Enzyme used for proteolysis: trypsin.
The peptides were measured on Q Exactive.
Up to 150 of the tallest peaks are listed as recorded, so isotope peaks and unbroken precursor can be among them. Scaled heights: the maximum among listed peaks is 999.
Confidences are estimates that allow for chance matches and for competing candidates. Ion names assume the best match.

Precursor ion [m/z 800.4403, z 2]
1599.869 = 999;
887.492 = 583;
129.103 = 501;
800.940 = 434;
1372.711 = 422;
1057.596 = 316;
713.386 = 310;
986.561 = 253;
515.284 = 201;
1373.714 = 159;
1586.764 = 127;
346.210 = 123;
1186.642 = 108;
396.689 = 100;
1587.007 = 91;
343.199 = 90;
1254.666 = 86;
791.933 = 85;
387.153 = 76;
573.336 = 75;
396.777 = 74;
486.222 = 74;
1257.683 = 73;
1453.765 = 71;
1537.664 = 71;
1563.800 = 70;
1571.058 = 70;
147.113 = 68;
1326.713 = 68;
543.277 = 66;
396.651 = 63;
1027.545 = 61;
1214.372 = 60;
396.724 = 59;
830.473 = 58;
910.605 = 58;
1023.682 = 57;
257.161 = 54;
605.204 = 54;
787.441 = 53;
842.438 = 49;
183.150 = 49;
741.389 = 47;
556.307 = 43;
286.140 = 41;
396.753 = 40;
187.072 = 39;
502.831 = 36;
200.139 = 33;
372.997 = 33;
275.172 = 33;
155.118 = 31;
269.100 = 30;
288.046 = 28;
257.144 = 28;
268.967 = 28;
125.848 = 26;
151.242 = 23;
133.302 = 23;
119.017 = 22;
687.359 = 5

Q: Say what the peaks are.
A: y1-H2O at 129.103, y1 at 147.113, int(DA) at 187.072, y2-H2O at 257.161, y2 at 275.172, int(VDA) at 286.140, b3 at 343.199, y3 at 346.210, int(DAEA) at 387.153, a5 at 515.284, b5 at 543.277, y5-NH3 at 556.307, y5 at 573.336, b7 at 713.386, precursor-NH3^2 at 791.933, y7 at 830.473, y8 at 887.492, y9 at 986.561, b10 at 1027.545, y10 at 1057.596, y11 at 1186.642, b12 at 1254.666, y12 at 1257.683, y13 at 1372.711, y13+i at 1373.714, b14 at 1453.765, precursor at 1599.869

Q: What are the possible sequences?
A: KVDAEAVGKENIAQK, probability 99%

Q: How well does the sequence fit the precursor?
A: +2.0 ppm, based on a calculated m/z of 800.4387.

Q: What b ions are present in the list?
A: b3, b5, b7, b10, b12 and b14.

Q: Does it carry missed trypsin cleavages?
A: Uncut after K1 and K9; total 2.

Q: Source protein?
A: Outer membrane protein (FUT82_11225, A0A0B7GUJ8, Treponema phagedenis), residues 72 to 86.